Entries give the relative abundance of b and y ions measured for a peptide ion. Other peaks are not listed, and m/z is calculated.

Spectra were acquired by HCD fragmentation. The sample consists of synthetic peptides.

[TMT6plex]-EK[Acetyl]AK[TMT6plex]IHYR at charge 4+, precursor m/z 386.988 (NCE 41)
175.1190	100 [y(1)],
238.1242	29 [y(3)++],
265.1628	7 [b(2)++],
338.1823	90 [y(2)],
359.2128	42 [b(1)],
473.2952	6 [y(5)++],
475.2412	79 [y(3)],
479.3103	51 [b(4)++],
508.8138	8 [y(6)++],
529.3184	70 [b(2)],
588.3253	25 [y(4)],
593.8665	5 [y(7)++],
600.3555	23 [b(3)]

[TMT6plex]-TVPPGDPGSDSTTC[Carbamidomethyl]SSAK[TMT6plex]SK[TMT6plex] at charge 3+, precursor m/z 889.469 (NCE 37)
331.2179	72 [b(1)],
376.2757	11 [y(1)],
410.7865	2 [y(3)++],
430.2863	100 [b(2)],
446.3050	4 [y(4)++],
463.3078	12 [y(2)],
527.3391	4 [b(3)],
533.3370	5 [y(6)++],
613.3524	6 [y(7)++],
663.8762	6 [y(8)++],
714.4001	7 [y(9)++],
757.9161	24 [y(10)++],
796.4402	47 [b(6)],
815.4296	6 [y(11)++],
820.5657	5 [y(3)],
858.9456	5 [y(12)++],
887.4563	4 [y(13)++],
891.6028	6 [y(4)],
935.9827	80 [y(14)++],
1022.0069	7 [y(16)++],
1065.6669	6 [y(6)],
1070.5332	10 [y(17)++],
1119.0597	31 [y(18)++],
1225.6975	6 [y(7)],
1326.7451	3 [y(8)]

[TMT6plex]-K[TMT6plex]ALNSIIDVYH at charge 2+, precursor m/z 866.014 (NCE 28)
156.0768	47 [y(1)],
319.1401	34 [y(2)],
418.2085	9 [y(3)],
486.8158	4 [b(5)++],
533.2354	8 [y(4)],
543.3578	10 [b(6)++],
587.4281	4 [b(1)],
599.8998	12 [b(7)++],
646.3195	4 [y(5)],
657.4133	100 [b(8)++],
658.4652	2 [b(2)],
706.9475	80 [b(9)++],
771.5493	3 [b(3)],
788.4792	46 [b(10)++],
885.5922	3 [b(4)],
972.6243	3 [b(5)],
1085.7083	8 [b(6)],
1198.7924	8 [b(7)],
1313.8193	20 [b(8)],
1412.8877	16 [b(9)],
1575.9510	12 [b(10)]

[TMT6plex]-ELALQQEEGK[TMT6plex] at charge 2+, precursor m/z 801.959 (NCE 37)
359.2128	96 [b(1)],
376.2757	35 [y(1)],
433.2972	60 [y(2)],
472.2969	80 [b(2)],
543.3340	100 [b(3)],
562.3398	32 [y(3)],
656.4180	51 [b(4)],
691.3824	30 [y(4)],
784.4766	40 [b(5)],
819.4410	35 [y(5)],
912.5352	17 [b(6)],
947.4995	27 [y(6)],
1041.5778	12 [b(7)],
1060.5836	22 [y(7)],
1131.6207	22 [y(8)],
1170.6204	15 [b(8)],
1227.6418	6 [b(9)],
1244.7048	18 [y(9)]

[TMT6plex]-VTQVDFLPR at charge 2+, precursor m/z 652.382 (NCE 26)
175.1190	3 [y(1)],
272.1717	10 [y(2)],
329.2386	21 [b(1)],
430.2863	3 [b(2)],
532.3242	97 [y(4)],
558.3448	7 [b(3)],
657.4133	3 [b(4)],
772.4402	100 [b(5)],
874.4781	3 [y(7)],
919.5087	14 [b(6)],
975.5258	21 [y(8)],
1032.5928	21 [b(7)]

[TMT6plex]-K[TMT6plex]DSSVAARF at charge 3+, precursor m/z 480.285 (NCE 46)
166.0863	10 [y(1)],
294.2177	6 [b(1)++],
322.1874	7 [y(2)],
351.7312	56 [b(2)++],
393.2245	9 [y(3)],
395.2472	31 [b(3)++],
438.7632	100 [b(4)++],
464.2616	14 [y(4)],
488.2974	43 [b(5)++],
523.8160	28 [b(6)++],
559.3345	10 [b(7)++],
563.3300	6 [y(5)],
650.3621	8 [y(6)],
702.4550	2 [b(2)],
737.3940	39 [y(7)],
789.4871	8 [b(3)],
852.4210	9 [y(8)],
876.5191	7 [b(4)]